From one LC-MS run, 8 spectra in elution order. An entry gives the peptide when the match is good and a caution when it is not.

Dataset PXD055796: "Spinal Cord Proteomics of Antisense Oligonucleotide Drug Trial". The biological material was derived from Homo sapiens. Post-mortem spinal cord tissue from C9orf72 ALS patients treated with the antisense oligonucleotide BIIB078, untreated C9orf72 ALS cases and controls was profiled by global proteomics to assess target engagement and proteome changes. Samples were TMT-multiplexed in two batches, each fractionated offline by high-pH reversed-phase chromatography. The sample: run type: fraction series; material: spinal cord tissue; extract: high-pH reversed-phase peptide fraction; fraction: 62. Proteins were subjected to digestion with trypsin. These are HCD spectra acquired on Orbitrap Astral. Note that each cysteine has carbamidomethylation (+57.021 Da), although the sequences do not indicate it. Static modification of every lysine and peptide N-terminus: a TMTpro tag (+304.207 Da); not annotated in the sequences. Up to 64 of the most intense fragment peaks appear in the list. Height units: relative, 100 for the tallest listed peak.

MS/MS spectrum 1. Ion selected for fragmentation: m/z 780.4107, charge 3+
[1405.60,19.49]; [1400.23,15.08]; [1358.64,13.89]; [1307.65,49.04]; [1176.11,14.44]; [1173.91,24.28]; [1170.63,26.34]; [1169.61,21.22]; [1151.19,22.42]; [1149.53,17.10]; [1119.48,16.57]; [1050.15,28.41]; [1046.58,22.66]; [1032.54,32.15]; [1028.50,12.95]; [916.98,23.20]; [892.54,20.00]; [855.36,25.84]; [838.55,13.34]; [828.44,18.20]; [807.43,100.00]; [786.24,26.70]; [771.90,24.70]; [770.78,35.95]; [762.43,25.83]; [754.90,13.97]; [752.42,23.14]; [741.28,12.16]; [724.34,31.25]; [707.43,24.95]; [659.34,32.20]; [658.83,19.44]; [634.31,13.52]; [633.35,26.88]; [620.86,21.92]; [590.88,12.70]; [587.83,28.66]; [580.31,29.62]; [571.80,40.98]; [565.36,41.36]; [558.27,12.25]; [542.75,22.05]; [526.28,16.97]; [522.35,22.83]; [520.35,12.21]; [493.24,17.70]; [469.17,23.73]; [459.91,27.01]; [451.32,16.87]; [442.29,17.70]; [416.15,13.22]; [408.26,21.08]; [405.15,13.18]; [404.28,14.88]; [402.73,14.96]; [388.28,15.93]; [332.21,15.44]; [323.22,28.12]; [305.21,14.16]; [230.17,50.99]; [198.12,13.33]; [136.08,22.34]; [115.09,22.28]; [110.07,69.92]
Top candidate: MELEPQHYDVDINK
Posterior probability: 90%
Not ruled out: none close
PTMs: only the fixed ones; Formula: C91[13C]14H165N21[15N]4O32S; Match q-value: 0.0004; Order taken from the database: M1-E4, P5-Q6, Y8-D9, V10-I12
Peaks accounted for:
[1405.60,19.49] = none; [1400.23,15.08] = none; [1358.64,13.89] = none; [1307.65,49.04] = none; [1176.11,14.44] = none; [1173.91,24.28] = none; [1170.63,26.34] = y7; [1169.61,21.22] = b7; [1151.19,22.42] = none; [1149.53,17.10] = none; [1119.48,16.57] = none; [1050.15,28.41] = none; [1046.58,22.66] = none; [1032.54,32.15] = b6; [1028.50,12.95] = none; [916.98,23.20] = none; [892.54,20.00] = y5; [855.36,25.84] = none; [838.55,13.34] = none; [828.44,18.20] = none; [807.43,100.00] = b4; [786.24,26.70] = none; [771.90,24.70] = none; [770.78,35.95] = none; [762.43,25.83] = none; [754.90,13.97] = none; [752.42,23.14] = none; [741.28,12.16] = none; [724.34,31.25] = b9^2; [707.43,24.95] = none; [659.34,32.20] = none; [658.83,19.44] = none; [634.31,13.52] = none; [633.35,26.88] = none; [620.86,21.92] = none; [590.88,12.70] = none; [587.83,28.66] = none; [580.31,29.62] = none; [571.80,40.98] = none; [565.36,41.36] = y2; [558.27,12.25] = none; [542.75,22.05] = none; [526.28,16.97] = none; [522.35,22.83] = none; [520.35,12.21] = none; [493.24,17.70] = none; [469.17,23.73] = none; [459.91,27.01] = none; [451.32,16.87] = y1; [442.29,17.70] = none; [416.15,13.22] = internal HYD; [408.26,21.08] = a1; [405.15,13.18] = none; [404.28,14.88] = none; [402.73,14.96] = none; [388.28,15.93] = none; [332.21,15.44] = none; [323.22,28.12] = none; [305.21,14.16] = intact tag; [230.17,50.99] = none; [198.12,13.33] = none; [136.08,22.34] = Imm-Y; [115.09,22.28] = none; [110.07,69.92] = Imm-H

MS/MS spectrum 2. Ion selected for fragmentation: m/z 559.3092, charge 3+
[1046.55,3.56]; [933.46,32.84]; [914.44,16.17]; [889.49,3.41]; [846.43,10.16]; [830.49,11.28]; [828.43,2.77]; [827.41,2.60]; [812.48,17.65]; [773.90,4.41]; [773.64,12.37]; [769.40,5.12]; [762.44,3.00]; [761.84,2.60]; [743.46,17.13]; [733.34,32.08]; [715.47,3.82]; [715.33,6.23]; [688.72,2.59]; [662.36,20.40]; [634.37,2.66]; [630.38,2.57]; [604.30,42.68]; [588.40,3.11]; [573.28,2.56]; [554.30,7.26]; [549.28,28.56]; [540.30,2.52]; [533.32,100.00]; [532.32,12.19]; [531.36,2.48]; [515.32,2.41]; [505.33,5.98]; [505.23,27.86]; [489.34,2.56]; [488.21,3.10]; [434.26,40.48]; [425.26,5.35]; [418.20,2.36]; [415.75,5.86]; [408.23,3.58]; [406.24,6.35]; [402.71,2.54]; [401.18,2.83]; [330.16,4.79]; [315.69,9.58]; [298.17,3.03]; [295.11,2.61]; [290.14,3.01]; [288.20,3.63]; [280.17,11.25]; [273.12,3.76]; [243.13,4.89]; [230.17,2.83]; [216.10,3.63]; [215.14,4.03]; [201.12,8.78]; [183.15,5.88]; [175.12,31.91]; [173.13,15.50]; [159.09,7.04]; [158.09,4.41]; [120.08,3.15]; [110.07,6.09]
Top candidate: EVPISLEVSQDR
Posterior probability: 99%
Not ruled out: none close
PTMs: only the fixed ones; Formula: C66[13C]7H123N17[15N]2O25; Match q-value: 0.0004; Order taken from the database: none
Peaks accounted for:
[1046.55,3.56] = y9; [933.46,32.84] = y8; [914.44,16.17] = none; [889.49,3.41] = none; [846.43,10.16] = y7; [830.49,11.28] = b5; [828.43,2.77] = none; [827.41,2.60] = none; [812.48,17.65] = b5-H2O; [773.90,4.41] = none; [773.64,12.37] = none; [769.40,5.12] = none; [762.44,3.00] = none; [761.84,2.60] = none; [743.46,17.13] = b4; [733.34,32.08] = y6; [715.47,3.82] = a4; [715.33,6.23] = y6-H2O; [688.72,2.59] = none; [662.36,20.40] = none; [634.37,2.66] = none; [630.38,2.57] = b3; [604.30,42.68] = y5; [588.40,3.11] = none; [573.28,2.56] = none; [554.30,7.26] = none; [549.28,28.56] = none; [540.30,2.52] = internal PISLE; [533.32,100.00] = b2; [532.32,12.19] = none; [531.36,2.48] = none; [515.32,2.41] = b2-H2O; [505.33,5.98] = a2; [505.23,27.86] = y4; [489.34,2.56] = none; [488.21,3.10] = y4-NH3; [434.26,40.48] = b1; [425.26,5.35] = none; [418.20,2.36] = y3; [415.75,5.86] = none; [408.23,3.58] = none; [406.24,6.35] = none; [402.71,2.54] = none; [401.18,2.83] = y3-NH3; [330.16,4.79] = internal SLE; [315.69,9.58] = none; [298.17,3.03] = internal PIS; [295.11,2.61] = none; [290.14,3.01] = y2; [288.20,3.63] = none; [280.17,11.25] = internal PIS-H2O; [273.12,3.76] = y2-NH3; [243.13,4.89] = internal LE; [230.17,2.83] = none; [216.10,3.63] = internal SQ; [215.14,4.03] = internal LE-CO; [201.12,8.78] = internal IS; [183.15,5.88] = none; [175.12,31.91] = y1; [173.13,15.50] = internal IS-CO; [159.09,7.04] = none; [158.09,4.41] = y1-NH3; [120.08,3.15] = none; [110.07,6.09] = none

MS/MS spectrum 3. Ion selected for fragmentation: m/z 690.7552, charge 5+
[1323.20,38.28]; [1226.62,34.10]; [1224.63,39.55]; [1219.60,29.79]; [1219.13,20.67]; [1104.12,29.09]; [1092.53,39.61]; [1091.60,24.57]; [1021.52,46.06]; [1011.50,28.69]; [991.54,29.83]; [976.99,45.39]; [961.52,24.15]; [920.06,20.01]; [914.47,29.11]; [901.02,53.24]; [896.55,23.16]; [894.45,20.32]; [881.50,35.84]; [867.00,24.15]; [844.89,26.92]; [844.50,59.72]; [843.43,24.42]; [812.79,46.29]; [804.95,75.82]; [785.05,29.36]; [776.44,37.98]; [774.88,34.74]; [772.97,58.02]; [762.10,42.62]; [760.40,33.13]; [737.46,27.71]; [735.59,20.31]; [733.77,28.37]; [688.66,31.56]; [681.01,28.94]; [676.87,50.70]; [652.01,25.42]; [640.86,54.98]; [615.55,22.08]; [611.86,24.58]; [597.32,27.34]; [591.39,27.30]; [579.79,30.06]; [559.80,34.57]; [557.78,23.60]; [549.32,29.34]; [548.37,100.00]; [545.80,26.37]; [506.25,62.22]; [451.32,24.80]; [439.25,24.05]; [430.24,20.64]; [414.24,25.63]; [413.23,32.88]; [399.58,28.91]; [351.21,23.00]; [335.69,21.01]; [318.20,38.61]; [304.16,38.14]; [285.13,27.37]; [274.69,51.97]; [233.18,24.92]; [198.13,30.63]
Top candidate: SKDHFGLEGDEESTMLEDSVSPK
Posterior probability: 60%
Not ruled out: none close
Peaks accounted for:
[1323.20,38.28] = none; [1226.62,34.10] = none; [1224.63,39.55] = none; [1219.60,29.79] = none; [1219.13,20.67] = none; [1104.12,29.09] = none; [1092.53,39.61] = none; [1091.60,24.57] = none; [1021.52,46.06] = none; [1011.50,28.69] = b13-H2O^2; [991.54,29.83] = none; [976.99,45.39] = b12^2; [961.52,24.15] = none; [920.06,20.01] = none; [914.47,29.11] = none; [901.02,53.24] = none; [896.55,23.16] = none; [894.45,20.32] = none; [881.50,35.84] = none; [867.00,24.15] = none; [844.89,26.92] = none; [844.50,59.72] = none; [843.43,24.42] = none; [812.79,46.29] = none; [804.95,75.82] = none; [785.05,29.36] = none; [776.44,37.98] = none; [774.88,34.74] = none; [772.97,58.02] = none; [762.10,42.62] = none; [760.40,33.13] = none; [737.46,27.71] = none; [735.59,20.31] = none; [733.77,28.37] = none; [688.66,31.56] = none; [681.01,28.94] = none; [676.87,50.70] = none; [652.01,25.42] = none; [640.86,54.98] = b6^2; [615.55,22.08] = none; [611.86,24.58] = none; [597.32,27.34] = none; [591.39,27.30] = none; [579.79,30.06] = none; [559.80,34.57] = none; [557.78,23.60] = none; [549.32,29.34] = none; [548.37,100.00] = y2; [545.80,26.37] = none; [506.25,62.22] = none; [451.32,24.80] = y1; [439.25,24.05] = none; [430.24,20.64] = none; [414.24,25.63] = none; [413.23,32.88] = none; [399.58,28.91] = none; [351.21,23.00] = none; [335.69,21.01] = none; [318.20,38.61] = y3^2; [304.16,38.14] = none; [285.13,27.37] = none; [274.69,51.97] = y2^2; [233.18,24.92] = none; [198.13,30.63] = none

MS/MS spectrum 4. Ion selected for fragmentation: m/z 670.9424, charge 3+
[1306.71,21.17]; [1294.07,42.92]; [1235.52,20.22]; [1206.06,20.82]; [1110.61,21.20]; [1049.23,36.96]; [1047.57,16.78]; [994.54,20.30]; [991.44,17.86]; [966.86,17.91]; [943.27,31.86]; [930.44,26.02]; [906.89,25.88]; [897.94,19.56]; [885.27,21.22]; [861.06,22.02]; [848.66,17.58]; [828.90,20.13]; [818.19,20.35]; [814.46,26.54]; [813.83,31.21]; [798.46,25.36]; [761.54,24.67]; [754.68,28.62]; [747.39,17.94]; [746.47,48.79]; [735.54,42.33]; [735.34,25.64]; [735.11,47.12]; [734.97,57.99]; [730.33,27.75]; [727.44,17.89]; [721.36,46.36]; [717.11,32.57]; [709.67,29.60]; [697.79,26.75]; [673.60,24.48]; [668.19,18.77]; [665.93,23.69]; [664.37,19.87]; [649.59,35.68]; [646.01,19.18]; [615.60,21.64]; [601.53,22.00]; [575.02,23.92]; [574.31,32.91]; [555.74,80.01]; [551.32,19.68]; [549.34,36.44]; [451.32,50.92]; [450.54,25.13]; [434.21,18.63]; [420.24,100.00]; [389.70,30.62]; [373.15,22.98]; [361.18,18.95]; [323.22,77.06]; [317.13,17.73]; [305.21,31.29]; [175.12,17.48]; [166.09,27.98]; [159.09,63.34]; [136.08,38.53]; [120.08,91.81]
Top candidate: DPGM[Oxidation]GAM[Oxidation]GGMGGGMGGGMF
Posterior probability: 50%
Not ruled out: none close
Peaks accounted for:
[1306.71,21.17] = none; [1294.07,42.92] = none; [1235.52,20.22] = none; [1206.06,20.82] = none; [1110.61,21.20] = none; [1049.23,36.96] = none; [1047.57,16.78] = none; [994.54,20.30] = none; [991.44,17.86] = none; [966.86,17.91] = none; [943.27,31.86] = none; [930.44,26.02] = none; [906.89,25.88] = none; [897.94,19.56] = none; [885.27,21.22] = none; [861.06,22.02] = none; [848.66,17.58] = none; [828.90,20.13] = none; [818.19,20.35] = none; [814.46,26.54] = none; [813.83,31.21] = none; [798.46,25.36] = none; [761.54,24.67] = none; [754.68,28.62] = none; [747.39,17.94] = none; [746.47,48.79] = none; [735.54,42.33] = none; [735.34,25.64] = none; [735.11,47.12] = none; [734.97,57.99] = none; [730.33,27.75] = none; [727.44,17.89] = none; [721.36,46.36] = b4; [717.11,32.57] = none; [709.67,29.60] = none; [697.79,26.75] = none; [673.60,24.48] = none; [668.19,18.77] = none; [665.93,23.69] = none; [664.37,19.87] = none; [649.59,35.68] = none; [646.01,19.18] = none; [615.60,21.64] = none; [601.53,22.00] = none; [575.02,23.92] = none; [574.31,32.91] = b3; [555.74,80.01] = none; [551.32,19.68] = none; [549.34,36.44] = none; [451.32,50.92] = none; [450.54,25.13] = none; [434.21,18.63] = none; [420.24,100.00] = b1; [389.70,30.62] = none; [373.15,22.98] = none; [361.18,18.95] = none; [323.22,77.06] = none; [317.13,17.73] = none; [305.21,31.29] = intact tag; [175.12,17.48] = none; [166.09,27.98] = y1; [159.09,63.34] = none; [136.08,38.53] = none; [120.08,91.81] = Imm-F

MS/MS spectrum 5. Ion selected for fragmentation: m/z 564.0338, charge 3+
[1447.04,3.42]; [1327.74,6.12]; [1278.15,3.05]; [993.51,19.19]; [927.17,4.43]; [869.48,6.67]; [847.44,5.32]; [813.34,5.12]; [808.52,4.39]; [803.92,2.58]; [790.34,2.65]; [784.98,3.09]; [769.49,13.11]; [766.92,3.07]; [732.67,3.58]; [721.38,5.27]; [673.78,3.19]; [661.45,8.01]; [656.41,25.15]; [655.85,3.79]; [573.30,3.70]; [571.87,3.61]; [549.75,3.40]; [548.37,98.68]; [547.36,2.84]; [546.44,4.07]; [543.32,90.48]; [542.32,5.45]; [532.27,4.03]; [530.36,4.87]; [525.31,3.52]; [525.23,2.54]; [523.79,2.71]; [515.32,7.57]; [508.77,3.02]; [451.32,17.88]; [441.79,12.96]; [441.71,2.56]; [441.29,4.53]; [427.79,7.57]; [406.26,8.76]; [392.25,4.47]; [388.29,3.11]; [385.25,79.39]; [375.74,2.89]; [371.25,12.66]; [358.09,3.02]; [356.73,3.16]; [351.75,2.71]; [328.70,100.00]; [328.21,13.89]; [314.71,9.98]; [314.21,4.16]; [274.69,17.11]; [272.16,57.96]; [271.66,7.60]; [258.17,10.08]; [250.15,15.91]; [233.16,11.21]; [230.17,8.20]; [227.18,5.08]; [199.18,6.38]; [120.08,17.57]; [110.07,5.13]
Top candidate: THILLFLPK
Posterior probability: 99%
Not ruled out: none close
PTMs: only the fixed ones; Formula: C70[13C]14H138N14[15N]4O17; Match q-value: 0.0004; Order taken from the database: none
Peaks accounted for:
[1447.04,3.42] = none; [1327.74,6.12] = none; [1278.15,3.05] = none; [993.51,19.19] = none; [927.17,4.43] = none; [869.48,6.67] = none; [847.44,5.32] = none; [813.34,5.12] = none; [808.52,4.39] = y4; [803.92,2.58] = none; [790.34,2.65] = none; [784.98,3.09] = none; [769.49,13.11] = b4; [766.92,3.07] = none; [732.67,3.58] = none; [721.38,5.27] = none; [673.78,3.19] = none; [661.45,8.01] = y3; [656.41,25.15] = b3; [655.85,3.79] = none; [573.30,3.70] = none; [571.87,3.61] = none; [549.75,3.40] = none; [548.37,98.68] = y2; [547.36,2.84] = none; [546.44,4.07] = none; [543.32,90.48] = b2; [542.32,5.45] = none; [532.27,4.03] = none; [530.36,4.87] = y2-H2O; [525.31,3.52] = b2-H2O; [525.23,2.54] = none; [523.79,2.71] = none; [515.32,7.57] = b6^2; [508.77,3.02] = none; [451.32,17.88] = y1; [441.79,12.96] = b5^2; [441.71,2.56] = none; [441.29,4.53] = none; [427.79,7.57] = none; [406.26,8.76] = b1; [392.25,4.47] = none; [388.29,3.11] = none; [385.25,79.39] = b4^2; [375.74,2.89] = none; [371.25,12.66] = none; [358.09,3.02] = none; [356.73,3.16] = none; [351.75,2.71] = none; [328.70,100.00] = b3^2; [328.21,13.89] = none; [314.71,9.98] = none; [314.21,4.16] = none; [274.69,17.11] = y2^2; [272.16,57.96] = b2^2; [271.66,7.60] = none; [258.17,10.08] = none; [250.15,15.91] = none; [233.16,11.21] = none; [230.17,8.20] = none; [227.18,5.08] = none; [199.18,6.38] = none; [120.08,17.57] = Imm-F; [110.07,5.13] = Imm-H

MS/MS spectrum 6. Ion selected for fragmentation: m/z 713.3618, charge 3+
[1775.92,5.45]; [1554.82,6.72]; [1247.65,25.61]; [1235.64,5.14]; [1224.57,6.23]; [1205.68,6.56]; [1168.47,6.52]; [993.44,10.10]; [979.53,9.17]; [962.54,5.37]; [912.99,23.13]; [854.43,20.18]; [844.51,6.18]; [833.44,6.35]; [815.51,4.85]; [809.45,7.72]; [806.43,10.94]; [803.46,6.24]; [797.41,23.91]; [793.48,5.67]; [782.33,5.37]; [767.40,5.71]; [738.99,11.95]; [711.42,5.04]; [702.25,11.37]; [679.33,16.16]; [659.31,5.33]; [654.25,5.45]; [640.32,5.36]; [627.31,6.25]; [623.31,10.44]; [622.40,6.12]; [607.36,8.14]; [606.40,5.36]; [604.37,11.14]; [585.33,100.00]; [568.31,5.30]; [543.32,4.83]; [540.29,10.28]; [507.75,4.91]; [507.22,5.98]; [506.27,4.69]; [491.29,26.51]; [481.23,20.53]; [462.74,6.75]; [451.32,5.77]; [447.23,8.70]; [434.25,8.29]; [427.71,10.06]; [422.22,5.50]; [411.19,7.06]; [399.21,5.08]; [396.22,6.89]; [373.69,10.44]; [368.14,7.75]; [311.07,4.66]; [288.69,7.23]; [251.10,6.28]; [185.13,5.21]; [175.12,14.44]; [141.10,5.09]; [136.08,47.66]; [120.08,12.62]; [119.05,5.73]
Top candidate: WISDYADSVPDPEALR
Posterior probability: 90%
Not ruled out: none close
PTMs: only the fixed ones; Formula: C90[13C]7H145N21[15N]2O31; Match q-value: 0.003; Order taken from the database: S3-D4, Y5-V9, P10-D11, P12-L15
Peaks accounted for:
[1775.92,5.45] = none; [1554.82,6.72] = none; [1247.65,25.61] = none; [1235.64,5.14] = none; [1224.57,6.23] = b8-H2O; [1205.68,6.56] = none; [1168.47,6.52] = none; [993.44,10.10] = none; [979.53,9.17] = none; [962.54,5.37] = none; [912.99,23.13] = none; [854.43,20.18] = none; [844.51,6.18] = none; [833.44,6.35] = none; [815.51,4.85] = none; [809.45,7.72] = none; [806.43,10.94] = b4; [803.46,6.24] = none; [797.41,23.91] = y7; [793.48,5.67] = none; [782.33,5.37] = none; [767.40,5.71] = none; [738.99,11.95] = none; [711.42,5.04] = none; [702.25,11.37] = none; [679.33,16.16] = none; [659.31,5.33] = none; [654.25,5.45] = none; [640.32,5.36] = none; [627.31,6.25] = none; [623.31,10.44] = none; [622.40,6.12] = none; [607.36,8.14] = none; [606.40,5.36] = none; [604.37,11.14] = b2; [585.33,100.00] = y5; [568.31,5.30] = y5-NH3; [543.32,4.83] = none; [540.29,10.28] = none; [507.75,4.91] = none; [507.22,5.98] = none; [506.27,4.69] = none; [491.29,26.51] = b1; [481.23,20.53] = none; [462.74,6.75] = none; [451.32,5.77] = none; [447.23,8.70] = none; [434.25,8.29] = none; [427.71,10.06] = none; [422.22,5.50] = none; [411.19,7.06] = none; [399.21,5.08] = y7^2; [396.22,6.89] = none; [373.69,10.44] = none; [368.14,7.75] = none; [311.07,4.66] = none; [288.69,7.23] = none; [251.10,6.28] = none; [185.13,5.21] = none; [175.12,14.44] = y1; [141.10,5.09] = none; [136.08,47.66] = Imm-Y; [120.08,12.62] = none; [119.05,5.73] = none

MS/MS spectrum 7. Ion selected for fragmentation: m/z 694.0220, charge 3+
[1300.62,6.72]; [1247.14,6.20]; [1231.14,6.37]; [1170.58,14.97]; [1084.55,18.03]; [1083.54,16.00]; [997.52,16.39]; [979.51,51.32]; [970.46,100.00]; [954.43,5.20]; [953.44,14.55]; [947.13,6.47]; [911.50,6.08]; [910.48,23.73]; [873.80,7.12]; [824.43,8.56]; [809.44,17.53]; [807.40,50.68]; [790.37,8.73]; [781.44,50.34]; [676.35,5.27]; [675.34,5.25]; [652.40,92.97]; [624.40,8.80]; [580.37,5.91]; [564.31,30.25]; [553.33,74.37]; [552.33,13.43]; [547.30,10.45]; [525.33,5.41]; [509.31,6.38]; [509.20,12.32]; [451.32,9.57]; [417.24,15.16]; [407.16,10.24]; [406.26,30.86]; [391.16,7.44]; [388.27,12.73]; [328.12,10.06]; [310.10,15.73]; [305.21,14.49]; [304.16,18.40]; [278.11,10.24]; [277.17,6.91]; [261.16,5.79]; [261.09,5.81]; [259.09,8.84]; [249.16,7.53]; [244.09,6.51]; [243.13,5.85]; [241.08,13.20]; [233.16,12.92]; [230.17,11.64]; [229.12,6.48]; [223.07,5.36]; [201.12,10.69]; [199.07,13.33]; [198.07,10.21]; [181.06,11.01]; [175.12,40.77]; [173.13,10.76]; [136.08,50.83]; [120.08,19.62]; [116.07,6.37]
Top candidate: TFVEESIYNEFLER
Posterior probability: 99%
Not ruled out: none close
PTMs: only the fixed ones; Formula: C89[13C]7H143N19[15N]2O30; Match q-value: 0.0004; Order taken from the database: N9-E10
Peaks accounted for:
[1300.62,6.72] = none; [1247.14,6.20] = none; [1231.14,6.37] = none; [1170.58,14.97] = y9; [1084.55,18.03] = y8+i; [1083.54,16.00] = y8; [997.52,16.39] = b6; [979.51,51.32] = b6-H2O; [970.46,100.00] = y7; [954.43,5.20] = none; [953.44,14.55] = y7-NH3; [947.13,6.47] = none; [911.50,6.08] = none; [910.48,23.73] = b5; [873.80,7.12] = none; [824.43,8.56] = none; [809.44,17.53] = none; [807.40,50.68] = y6; [790.37,8.73] = y6-NH3; [781.44,50.34] = b4; [676.35,5.27] = none; [675.34,5.25] = y5-H2O; [652.40,92.97] = b3; [624.40,8.80] = a3; [580.37,5.91] = none; [564.31,30.25] = y4; [553.33,74.37] = b2; [552.33,13.43] = none; [547.30,10.45] = none; [525.33,5.41] = a2; [509.31,6.38] = none; [509.20,12.32] = none; [451.32,9.57] = none; [417.24,15.16] = y3; [407.16,10.24] = internal YNE; [406.26,30.86] = b1; [391.16,7.44] = internal NEF; [388.27,12.73] = none; [328.12,10.06] = none; [310.10,15.73] = none; [305.21,14.49] = intact tag; [304.16,18.40] = y2; [278.11,10.24] = internal YN; [277.17,6.91] = none; [261.16,5.79] = internal FL; [261.09,5.81] = none; [259.09,8.84] = internal EE; [249.16,7.53] = none; [244.09,6.51] = internal NE; [243.13,5.85] = internal LE; [241.08,13.20] = internal EE-H2O; [233.16,12.92] = internal FL-CO; [230.17,11.64] = none; [229.12,6.48] = internal VE; [223.07,5.36] = none; [201.12,10.69] = internal SI; [199.07,13.33] = none; [198.07,10.21] = none; [181.06,11.01] = none; [175.12,40.77] = y1; [173.13,10.76] = internal SI-CO; [136.08,50.83] = Imm-Y; [120.08,19.62] = Imm-F; [116.07,6.37] = none

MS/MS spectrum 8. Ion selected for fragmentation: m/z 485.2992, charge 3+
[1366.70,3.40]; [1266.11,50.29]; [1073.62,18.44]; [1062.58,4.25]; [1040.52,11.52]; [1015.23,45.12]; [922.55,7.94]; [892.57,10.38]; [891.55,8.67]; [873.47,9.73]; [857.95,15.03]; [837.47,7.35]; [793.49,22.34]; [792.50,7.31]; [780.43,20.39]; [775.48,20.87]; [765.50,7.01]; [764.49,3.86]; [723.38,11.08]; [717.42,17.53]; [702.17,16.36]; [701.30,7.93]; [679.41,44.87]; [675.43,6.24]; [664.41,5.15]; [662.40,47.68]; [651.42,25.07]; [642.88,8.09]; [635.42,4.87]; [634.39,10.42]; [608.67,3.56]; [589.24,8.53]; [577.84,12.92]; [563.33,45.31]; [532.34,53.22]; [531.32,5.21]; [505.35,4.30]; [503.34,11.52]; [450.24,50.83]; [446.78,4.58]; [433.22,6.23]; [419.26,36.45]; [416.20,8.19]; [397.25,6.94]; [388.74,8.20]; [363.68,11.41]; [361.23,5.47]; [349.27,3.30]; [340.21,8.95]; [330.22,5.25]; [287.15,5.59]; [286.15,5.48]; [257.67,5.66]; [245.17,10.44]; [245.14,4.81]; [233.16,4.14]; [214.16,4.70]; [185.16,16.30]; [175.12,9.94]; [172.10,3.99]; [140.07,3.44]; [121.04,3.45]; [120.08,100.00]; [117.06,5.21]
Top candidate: NLFLVIFQR
Posterior probability: 99%
Not ruled out: none close
PTMs: only the fixed ones; Formula: C64[13C]7H113N15[15N]2O15; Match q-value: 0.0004; Order taken from the database: F7-Q8
Peaks accounted for:
[1366.70,3.40] = none; [1266.11,50.29] = none; [1073.62,18.44] = none; [1062.58,4.25] = none; [1040.52,11.52] = none; [1015.23,45.12] = none; [922.55,7.94] = y7; [892.57,10.38] = none; [891.55,8.67] = b5; [873.47,9.73] = none; [857.95,15.03] = none; [837.47,7.35] = none; [793.49,22.34] = none; [792.50,7.31] = b4; [780.43,20.39] = none; [775.48,20.87] = y6; [765.50,7.01] = none; [764.49,3.86] = none; [723.38,11.08] = none; [717.42,17.53] = none; [702.17,16.36] = none; [701.30,7.93] = none; [679.41,44.87] = b3; [675.43,6.24] = none; [664.41,5.15] = none; [662.40,47.68] = y5; [651.42,25.07] = a3; [642.88,8.09] = none; [635.42,4.87] = none; [634.39,10.42] = none; [608.67,3.56] = none; [589.24,8.53] = none; [577.84,12.92] = none; [563.33,45.31] = y4; [532.34,53.22] = b2; [531.32,5.21] = none; [505.35,4.30] = none; [503.34,11.52] = none; [450.24,50.83] = y3; [446.78,4.58] = none; [433.22,6.23] = y3-NH3; [419.26,36.45] = b1; [416.20,8.19] = none; [397.25,6.94] = none; [388.74,8.20] = none; [363.68,11.41] = none; [361.23,5.47] = none; [349.27,3.30] = none; [340.21,8.95] = none; [330.22,5.25] = none; [287.15,5.59] = none; [286.15,5.48] = y2-NH3; [257.67,5.66] = none; [245.17,10.44] = none; [245.14,4.81] = none; [233.16,4.14] = none; [214.16,4.70] = none; [185.16,16.30] = none; [175.12,9.94] = y1; [172.10,3.99] = none; [140.07,3.44] = none; [121.04,3.45] = none; [120.08,100.00] = Imm-F; [117.06,5.21] = none